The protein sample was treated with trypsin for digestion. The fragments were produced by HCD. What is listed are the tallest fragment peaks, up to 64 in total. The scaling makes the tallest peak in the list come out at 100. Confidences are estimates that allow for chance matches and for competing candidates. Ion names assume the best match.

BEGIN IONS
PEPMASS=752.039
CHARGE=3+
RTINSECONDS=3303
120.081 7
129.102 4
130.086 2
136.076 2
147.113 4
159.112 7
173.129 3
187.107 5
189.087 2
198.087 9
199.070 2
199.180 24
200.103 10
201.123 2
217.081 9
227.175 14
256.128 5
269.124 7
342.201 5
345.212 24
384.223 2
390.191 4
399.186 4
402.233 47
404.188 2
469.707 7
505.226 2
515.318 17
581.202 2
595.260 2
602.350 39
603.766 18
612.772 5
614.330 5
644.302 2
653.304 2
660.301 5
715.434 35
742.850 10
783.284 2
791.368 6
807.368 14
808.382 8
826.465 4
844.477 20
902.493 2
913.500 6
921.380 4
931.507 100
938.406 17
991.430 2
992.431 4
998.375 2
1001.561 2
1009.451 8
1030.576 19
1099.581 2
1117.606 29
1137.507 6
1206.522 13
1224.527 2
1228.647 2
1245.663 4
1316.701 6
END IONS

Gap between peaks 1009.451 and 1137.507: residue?
It works out to 128.056, which fits glutamine (Q) (residue mass 128.059).

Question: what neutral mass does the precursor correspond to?
Multiplying (m/z − 1.00728) by 3 gives a neutral mass of 2253.095 Da.

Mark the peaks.
  147.113 y1+
  345.212 y3+
  402.233 y4+
  515.318 y5+
  602.350 y6+
  715.434 y7+
  844.477 y8+
  931.507 y9+
  1030.576 y10+
  1117.606 y11+
  1245.663 y12+
  1316.701 y13+
  227.175 b2+
  342.201 b3+
  660.301 b6+
  807.368 b7+
  938.406 b8+
  1009.451 b9+
  1137.507 b10+
  1224.527 b11+
  129.102 y1-H2O+
  130.086 y1-NH3+
  384.223 y4-H2O+
  826.465 y8-H2O+
  913.500 y9-H2O+
  1228.647 y12-NH3+
  614.330 y12-H2O++
  921.380 b8-NH3+
  991.430 b9-H2O+
  1206.522 b11-H2O+
  199.180 a2+
  159.112 int. SV-CO
  173.129 int. LS-CO
  187.107 int. SV
  189.087 int. SE-CO
  199.070 int. SE-H2O
  200.103 int. AQ
  201.123 int. LS
  217.081 int. SE
  256.128 int. GPT
  120.081 imm. F

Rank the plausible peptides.
1. LLDGM[Oxidation]NFMAQSVSELSLGPTK (prob. 0.95)

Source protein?
Zinc finger FYVE domain-containing protein 1 (ZFYVE1, Q9HBF4), residues 560 to 580.

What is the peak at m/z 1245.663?
The ion observed at m/z 1245.663 is y12+. It represents the last 12 residues (QSVSELSLGPTK), charge 1+.